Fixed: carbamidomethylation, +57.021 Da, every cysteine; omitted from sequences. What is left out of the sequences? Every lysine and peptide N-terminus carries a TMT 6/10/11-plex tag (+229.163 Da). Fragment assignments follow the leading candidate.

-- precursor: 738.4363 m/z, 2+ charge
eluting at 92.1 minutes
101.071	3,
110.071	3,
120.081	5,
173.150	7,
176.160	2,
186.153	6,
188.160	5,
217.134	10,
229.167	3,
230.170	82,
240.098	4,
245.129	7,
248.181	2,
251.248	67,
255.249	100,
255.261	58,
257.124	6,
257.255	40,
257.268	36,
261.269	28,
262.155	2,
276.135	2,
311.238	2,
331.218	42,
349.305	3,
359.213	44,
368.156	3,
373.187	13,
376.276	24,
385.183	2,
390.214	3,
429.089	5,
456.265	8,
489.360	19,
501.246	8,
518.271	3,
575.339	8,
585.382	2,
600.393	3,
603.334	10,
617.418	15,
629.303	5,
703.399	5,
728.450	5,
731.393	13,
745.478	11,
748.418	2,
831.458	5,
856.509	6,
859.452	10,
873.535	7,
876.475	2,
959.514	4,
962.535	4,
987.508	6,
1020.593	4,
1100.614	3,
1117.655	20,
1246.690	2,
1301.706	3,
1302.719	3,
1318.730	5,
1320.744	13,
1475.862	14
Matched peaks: 101.071 [immonium Q]; 120.081 [immonium F]; 230.170 [intact tag]; 331.218 [a1]; 359.213 [b1]; 373.187 [internal PFQ]; 376.276 [y1]; 385.183 [internal QQQ]; 456.265 [b2]; 489.360 [y2]; 501.246 [internal PFQQ]; 575.339 [a3]; 600.393 [y3-17]; 603.334 [b3]; 617.418 [y3]; 629.303 [internal PFQQQ]; 703.399 [a4]; 728.450 [y4-17]; 731.393 [b4]; 745.478 [y4]; 831.458 [a5]; 856.509 [y5-17]; 859.452 [b5]; 873.535 [y5]; 959.514 [a6]; 987.508 [b6]; 1117.655 [y7]; 1475.862 [p]
Peptide: EPFQQQLK
Probability correct: 99%
Calculated monoisotopic mass: 1474.8550 Da | Intensity explained: 47% | Bonds covered: 7 of 7 | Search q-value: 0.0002

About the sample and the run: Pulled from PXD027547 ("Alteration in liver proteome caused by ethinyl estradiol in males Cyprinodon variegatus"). The sample derives from Cyprinodon variegatus. Conditions of this sample: run type: fraction series; material: liver; sex: male; TMT mix: 5 ethinyl estradiol 100 ng/L pools and 5 solvent control (DMSO) pools; time: 7 days exposure. The protease here was trypsin. Spectra were acquired on LTQ Orbitrap Elite.